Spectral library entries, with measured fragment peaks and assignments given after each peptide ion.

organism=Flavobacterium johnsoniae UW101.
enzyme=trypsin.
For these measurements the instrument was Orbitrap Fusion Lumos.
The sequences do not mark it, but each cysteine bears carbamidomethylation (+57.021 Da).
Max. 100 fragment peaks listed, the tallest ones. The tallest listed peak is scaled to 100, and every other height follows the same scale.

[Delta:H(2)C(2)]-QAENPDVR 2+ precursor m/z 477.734
96.09 1
102.05 7 imm E
102.88 1
103.77 1
106.26 1
107.88 1
109.69 1
110.06 4
110.07 1
112.09 1 imm R-NH3
112.56 1
114.55 1
116.63 1
119.97 1
120.08 2
127.08 2
127.09 15 a1
129.10 5
135.20 2
136.07 2
140.77 1
143.19 1
147.11 2
153.10 4
155.08 6 b1
159.62 2
164.55 2
166.11 2
166.27 2
173.01 2
175.12 13 y1
181.10 39
183.08 4
197.13 2
198.12 18 a2
199.11 3
207.17 2
209.09 22 b2-NH3
213.09 2 int(PD)
226.08 2 int(EN-H2O)
226.12 11 b2
227.10 2
243.64 7 y4++
244.09 2 int(EN)
274.19 100 y2
283.63 15
310.14 3
327.17 2 a3
338.13 6 b3-NH3
355.16 4 b3
389.21 5 y3
444.25 2
469.20 2 b4
469.24 4 y4-NH3
486.27 37 y4
555.29 2
583.28 4 y5-NH3
600.31 25 y5
611.28 7
644.31 3
646.38 2
664.43 2
681.56 2
711.34 5 y6-H2O
712.33 5 y6-NH3
729.35 21 y6
740.32 6
753.35 3
800.39 4 y7
945.53 2
Certainty: highly likely, 90%